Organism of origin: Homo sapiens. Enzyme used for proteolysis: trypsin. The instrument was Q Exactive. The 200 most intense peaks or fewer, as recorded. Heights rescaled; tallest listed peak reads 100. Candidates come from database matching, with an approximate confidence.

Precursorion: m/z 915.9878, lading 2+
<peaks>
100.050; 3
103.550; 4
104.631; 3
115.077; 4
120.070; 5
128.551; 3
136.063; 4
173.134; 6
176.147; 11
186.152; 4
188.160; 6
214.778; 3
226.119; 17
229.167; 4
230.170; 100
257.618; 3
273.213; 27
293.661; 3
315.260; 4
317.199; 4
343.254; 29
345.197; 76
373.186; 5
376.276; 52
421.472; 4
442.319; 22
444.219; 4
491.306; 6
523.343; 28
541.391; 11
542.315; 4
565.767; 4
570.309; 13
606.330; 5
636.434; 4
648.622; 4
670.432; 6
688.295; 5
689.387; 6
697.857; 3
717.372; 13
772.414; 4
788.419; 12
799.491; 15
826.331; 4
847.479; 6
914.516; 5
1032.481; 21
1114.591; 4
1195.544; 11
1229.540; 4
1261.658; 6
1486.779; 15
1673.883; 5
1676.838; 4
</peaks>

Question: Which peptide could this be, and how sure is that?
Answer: [+229.1629]-DPQFAEDYIFK[+229.1629] (99%)

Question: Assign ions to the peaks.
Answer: tag ion = 230.170, b1 = 345.197, y1 = 376.276, y2 = 523.343, b7 = 1032.481, int(PQ) = 226.119, y4 = 799.491, y10 = 1486.779, b3 = 570.309, b4 = 717.372, b5 = 788.419, b8 = 1195.544, y8 = 1261.658, int(PQFAED) = 688.295, int(PQF) = 373.186, a3 = 542.315, y3 = 636.434, y7 = 1114.591, a1 = 317.199